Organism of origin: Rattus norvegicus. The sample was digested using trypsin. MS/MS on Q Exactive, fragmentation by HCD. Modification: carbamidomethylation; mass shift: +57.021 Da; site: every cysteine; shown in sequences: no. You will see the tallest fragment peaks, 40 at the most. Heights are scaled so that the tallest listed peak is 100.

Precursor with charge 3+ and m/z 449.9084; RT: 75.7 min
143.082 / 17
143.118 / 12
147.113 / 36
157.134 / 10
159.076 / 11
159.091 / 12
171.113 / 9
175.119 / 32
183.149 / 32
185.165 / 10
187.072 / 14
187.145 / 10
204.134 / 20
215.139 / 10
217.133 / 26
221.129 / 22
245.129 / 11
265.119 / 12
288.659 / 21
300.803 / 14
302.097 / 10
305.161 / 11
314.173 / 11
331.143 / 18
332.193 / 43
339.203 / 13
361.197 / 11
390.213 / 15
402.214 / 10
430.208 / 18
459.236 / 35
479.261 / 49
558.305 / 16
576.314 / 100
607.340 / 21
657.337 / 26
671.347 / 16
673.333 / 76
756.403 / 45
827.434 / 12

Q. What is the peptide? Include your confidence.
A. KCAVVDVPFGGAK, probability 99%

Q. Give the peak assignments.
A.
mz,ion
143.118,int. AV-CO
147.113,y1
171.113,int. AV
217.133,int. PF-CO
245.129,int. PF
288.659,y6^2+
331.143,int. CAV
332.193,y4
430.208,int. CAVV
459.236,b4
479.261,y5
558.305,b5
576.314,y6
673.333,b6

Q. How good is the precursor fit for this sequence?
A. Calculated m/z 449.9078 implies an error of +1.3 ppm.

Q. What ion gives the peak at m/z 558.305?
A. Ion: b5. m/z: 558.305. Corresponds to the first 5 residues (KCAVV), charge 1+.

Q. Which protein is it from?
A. Glutamate dehydrogenase 1, mitochondrial (Glud1, P10860), residues 171 to 183.

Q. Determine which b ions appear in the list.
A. b4, b5 and b6.